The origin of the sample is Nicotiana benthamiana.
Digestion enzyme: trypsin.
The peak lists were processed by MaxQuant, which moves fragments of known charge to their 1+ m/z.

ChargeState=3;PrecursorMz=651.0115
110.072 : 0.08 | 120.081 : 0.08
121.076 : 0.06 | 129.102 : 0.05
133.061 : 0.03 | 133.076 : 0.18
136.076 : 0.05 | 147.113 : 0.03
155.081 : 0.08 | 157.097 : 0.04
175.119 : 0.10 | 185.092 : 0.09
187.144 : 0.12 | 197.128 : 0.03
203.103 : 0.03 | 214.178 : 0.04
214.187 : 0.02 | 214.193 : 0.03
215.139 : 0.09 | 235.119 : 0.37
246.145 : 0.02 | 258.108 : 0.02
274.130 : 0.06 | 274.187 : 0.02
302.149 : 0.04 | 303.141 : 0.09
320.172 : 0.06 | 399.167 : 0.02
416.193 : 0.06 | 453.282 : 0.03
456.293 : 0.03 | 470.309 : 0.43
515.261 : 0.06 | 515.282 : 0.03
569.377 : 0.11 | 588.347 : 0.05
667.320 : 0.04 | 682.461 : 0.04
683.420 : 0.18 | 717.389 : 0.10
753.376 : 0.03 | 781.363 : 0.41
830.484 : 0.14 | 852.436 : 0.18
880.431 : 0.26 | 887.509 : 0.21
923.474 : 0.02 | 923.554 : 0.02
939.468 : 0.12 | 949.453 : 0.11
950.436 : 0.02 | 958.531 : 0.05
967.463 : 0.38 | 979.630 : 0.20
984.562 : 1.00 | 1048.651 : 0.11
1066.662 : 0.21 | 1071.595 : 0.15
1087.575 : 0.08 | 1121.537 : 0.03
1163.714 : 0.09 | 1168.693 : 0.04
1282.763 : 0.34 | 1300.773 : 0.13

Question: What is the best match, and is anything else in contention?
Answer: YRPSYNVSPGFNVPVVR (0.99)

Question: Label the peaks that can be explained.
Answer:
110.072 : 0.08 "n/a" | 120.081 : 0.08 "imm. F"
121.076 : 0.06 "n/a" | 129.102 : 0.05 "n/a"
133.061 : 0.03 "n/a" | 133.076 : 0.18 "n/a"
136.076 : 0.05 "imm. Y" | 147.113 : 0.03 "n/a"
155.081 : 0.08 "int PG" | 157.097 : 0.04 "int PS-CO"
175.119 : 0.10 "y1" | 185.092 : 0.09 "int PS"
187.144 : 0.12 "n/a" | 197.128 : 0.03 "int VP"
203.103 : 0.03 "n/a" | 214.178 : 0.04 "n/a"
214.187 : 0.02 "n/a" | 214.193 : 0.03 "n/a"
215.139 : 0.09 "n/a" | 235.119 : 0.37 "n/a"
246.145 : 0.02 "n/a" | 258.108 : 0.02 "n/a"
274.130 : 0.06 "n/a" | 274.187 : 0.02 "y2"
302.149 : 0.04 "int PGF" | 303.141 : 0.09 "n/a"
320.172 : 0.06 "b2" | 399.167 : 0.02 "n/a"
416.193 : 0.06 "int PGFN" | 453.282 : 0.03 "y4-NH3"
456.293 : 0.03 "n/a" | 470.309 : 0.43 "y4"
515.261 : 0.06 "int PGFNV" | 515.282 : 0.03 "n/a"
569.377 : 0.11 "y5" | 588.347 : 0.05 "n/a"
667.320 : 0.04 "b5" | 682.461 : 0.04 "n/a"
683.420 : 0.18 "y6" | 717.389 : 0.10 "n/a"
753.376 : 0.03 "n/a" | 781.363 : 0.41 "b6"
830.484 : 0.14 "y7" | 852.436 : 0.18 "a7"
880.431 : 0.26 "b7" | 887.509 : 0.21 "y8"
923.474 : 0.02 "n/a" | 923.554 : 0.02 "n/a"
939.468 : 0.12 "a8" | 949.453 : 0.11 "b8-H2O"
950.436 : 0.02 "b8-NH3" | 958.531 : 0.05 "n/a"
967.463 : 0.38 "b8" | 979.630 : 0.20 "n/a"
984.562 : 1.00 "y9" | 1048.651 : 0.11 "n/a"
1066.662 : 0.21 "n/a" | 1071.595 : 0.15 "y10"
1087.575 : 0.08 "n/a" | 1121.537 : 0.03 "b10"
1163.714 : 0.09 "n/a" | 1168.693 : 0.04 "n/a"
1282.763 : 0.34 "n/a" | 1300.773 : 0.13 "n/a"

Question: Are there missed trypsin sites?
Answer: No, none.

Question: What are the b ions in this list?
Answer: b2, b5, b6, b7, b8 and b10.

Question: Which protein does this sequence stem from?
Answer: SOS response-associated peptidase YoqW (LOC107768444, A0A1S3XSY4, Nicotiana tabacum), residues 33 to 49.

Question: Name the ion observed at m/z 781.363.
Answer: Assignment for m/z 781.363: b6, i.e. the first 6 residues (YRPSYN), charge 1+.